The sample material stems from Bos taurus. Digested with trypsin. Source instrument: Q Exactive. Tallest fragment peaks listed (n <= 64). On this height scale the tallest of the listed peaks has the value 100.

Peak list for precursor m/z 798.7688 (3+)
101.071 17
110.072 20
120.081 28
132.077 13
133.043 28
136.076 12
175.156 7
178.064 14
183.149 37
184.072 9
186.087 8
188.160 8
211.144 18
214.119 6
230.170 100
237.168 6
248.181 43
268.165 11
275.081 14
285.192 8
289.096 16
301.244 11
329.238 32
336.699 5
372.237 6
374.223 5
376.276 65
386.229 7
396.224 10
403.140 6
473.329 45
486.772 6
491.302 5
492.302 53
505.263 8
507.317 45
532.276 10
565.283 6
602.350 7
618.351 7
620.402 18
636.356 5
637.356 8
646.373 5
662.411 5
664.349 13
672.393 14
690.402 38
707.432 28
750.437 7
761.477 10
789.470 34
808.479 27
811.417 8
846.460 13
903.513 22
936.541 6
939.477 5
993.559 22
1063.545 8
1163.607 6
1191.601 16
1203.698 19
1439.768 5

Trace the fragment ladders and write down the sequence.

The 3+ precursor ion, m/z 798.7688, has neutral mass 2393.285 Da.

y ladder (C-terminus first), start = water + proton (19.018):
y1 376.276: +357.258 = K(+229.16)
y2 507.317: +131.041 = M
y3 620.402: +113.085 = L/I
y4 707.432: +87.030 = S
y5 808.479: +101.047 = T
y6 936.541: +128.062 = Q
y7 993.559: +57.018 = G
y9 1203.698: +210.139 = possibly L/I + P
From the last y ion to the intact peptide (MH+): 1190.59 = an unresolved gap

Beginning at a proton (1.007), read the b ions from the N-terminus:
b1 329.238: +328.231 = V with the terminal +229.16
b2 492.302: +163.064 = Y
b4 690.402: +198.100 = possibly P + T
b5 789.470: +99.068 = V
b6 903.513: +114.043 = N
b7 1063.545: +160.032 = C(+57.02)
b8 1191.601: +128.056 = Q

So far the sequence reads [TMT6plex]-VY[gap 198.100]VNC[Carbamidomethyl]Q[gap 210.139]GQTSLMK[TMT6plex], with masses in place of the unread parts. Each L may be isoleucine.

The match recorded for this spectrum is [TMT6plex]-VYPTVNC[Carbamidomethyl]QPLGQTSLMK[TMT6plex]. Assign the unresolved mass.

The gap of 198.100 is PT, calculated 198.100.
The gap of 210.139 is PL, calculated 210.137.
Peptide mass: 2393.285 Da (calculated).

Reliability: very strong
Fragment annotation: y1 376.276, y2 507.317, y3 620.402, y4 707.432, y5 808.479, y6 936.541, y7 993.559, y9 1203.698, y9++ 602.350, b1 329.238, b2 492.302, b4 690.402, b5 789.470, b6 903.513, b7 1063.545, b8 1191.601, b4-H2O 672.393, a1 301.244, a4 662.411, a5 761.477, a8 1163.607, int PL-CO 183.149, int GQ 186.087, int PL 211.144, int VN 214.119, int PLG 268.165, int NC[Carbamidomethyl] 275.081, int C[Carbamidomethyl]Q 289.096, int QPLG 396.224, int NC[Carbamidomethyl]Q 403.140, imm Q 101.071, imm C(cam) 133.043, imm Y 136.076, tag ion 230.170
Likely co-fragmented peptide: [TMT6plex]-GSMILDIC[Carbamidomethyl]TK[TMT6plex], charge 2, m/z 798.45; its peaks: b2 374.223, b3 505.263, b4 618.351, y3 637.356, y4 750.437, b6 846.460